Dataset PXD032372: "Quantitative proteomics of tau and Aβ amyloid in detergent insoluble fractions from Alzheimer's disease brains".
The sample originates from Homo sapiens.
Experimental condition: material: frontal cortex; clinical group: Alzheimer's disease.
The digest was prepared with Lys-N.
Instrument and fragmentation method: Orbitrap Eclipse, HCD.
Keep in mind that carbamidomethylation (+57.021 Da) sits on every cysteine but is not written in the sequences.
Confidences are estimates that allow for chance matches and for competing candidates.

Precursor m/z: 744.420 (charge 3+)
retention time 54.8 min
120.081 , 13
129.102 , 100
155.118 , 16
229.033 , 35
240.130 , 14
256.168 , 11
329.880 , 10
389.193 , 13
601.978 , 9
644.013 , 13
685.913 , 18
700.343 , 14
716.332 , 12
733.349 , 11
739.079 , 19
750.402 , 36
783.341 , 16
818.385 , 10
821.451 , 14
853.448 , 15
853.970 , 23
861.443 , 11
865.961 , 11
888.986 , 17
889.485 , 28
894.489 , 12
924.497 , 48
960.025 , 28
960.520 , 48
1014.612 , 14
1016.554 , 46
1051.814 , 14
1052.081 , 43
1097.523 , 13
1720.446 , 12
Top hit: KALAAAGYDVEKNNSRIKLGL
Probability: 0.75
Runners-up: KALAAAGYDVEKNNSRIKLGI 0.10
Mass alone cannot separate the I and L versions.
Measured neutral mass: 2230.238 Da
Peak annotations for the leading candidate: 960.520 b10, 924.497 y17(2+), 1016.554 y19(2+), 1052.081 y20(2+), 960.025 y18(2+), 889.485 y16(2+) iso1, 685.913 y12(2+), 888.986 y16(2+), 1014.612 y9, 256.168 ALA internal, 861.443 b9